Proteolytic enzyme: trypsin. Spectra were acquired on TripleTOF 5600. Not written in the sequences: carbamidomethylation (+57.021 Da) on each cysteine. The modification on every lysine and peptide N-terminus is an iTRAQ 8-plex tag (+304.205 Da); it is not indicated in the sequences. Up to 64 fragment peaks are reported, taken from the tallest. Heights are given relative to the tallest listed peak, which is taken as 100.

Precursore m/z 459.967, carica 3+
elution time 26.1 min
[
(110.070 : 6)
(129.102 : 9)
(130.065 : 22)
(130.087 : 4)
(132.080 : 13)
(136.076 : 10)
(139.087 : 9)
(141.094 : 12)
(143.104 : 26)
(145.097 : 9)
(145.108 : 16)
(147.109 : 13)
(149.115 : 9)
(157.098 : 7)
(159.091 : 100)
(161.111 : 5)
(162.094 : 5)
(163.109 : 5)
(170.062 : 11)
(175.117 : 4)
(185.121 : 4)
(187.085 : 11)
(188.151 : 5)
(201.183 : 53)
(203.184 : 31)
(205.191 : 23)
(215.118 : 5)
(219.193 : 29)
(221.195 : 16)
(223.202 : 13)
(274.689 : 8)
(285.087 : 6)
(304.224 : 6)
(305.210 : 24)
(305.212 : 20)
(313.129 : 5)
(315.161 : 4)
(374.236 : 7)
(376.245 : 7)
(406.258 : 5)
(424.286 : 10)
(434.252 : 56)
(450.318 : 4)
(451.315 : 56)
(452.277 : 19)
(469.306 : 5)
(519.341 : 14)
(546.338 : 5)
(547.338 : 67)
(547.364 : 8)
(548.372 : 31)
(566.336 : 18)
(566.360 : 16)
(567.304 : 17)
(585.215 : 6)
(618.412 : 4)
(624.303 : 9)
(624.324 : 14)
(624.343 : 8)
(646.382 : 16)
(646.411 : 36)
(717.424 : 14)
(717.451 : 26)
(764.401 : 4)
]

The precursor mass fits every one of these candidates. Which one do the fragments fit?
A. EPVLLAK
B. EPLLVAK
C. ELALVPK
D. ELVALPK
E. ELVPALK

D
Matched b and y ion counts: 2 for A, 2 for B, 5 for C, 7 for D and 4 for E.

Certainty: 0.99
What each peak is:
274.69  y2++
305.21  tag ion
406.26  a1
434.25  b1
451.32  y1
519.34  a2
547.34  b2
548.37  y2
618.41  a3
646.41  b3
717.45  b4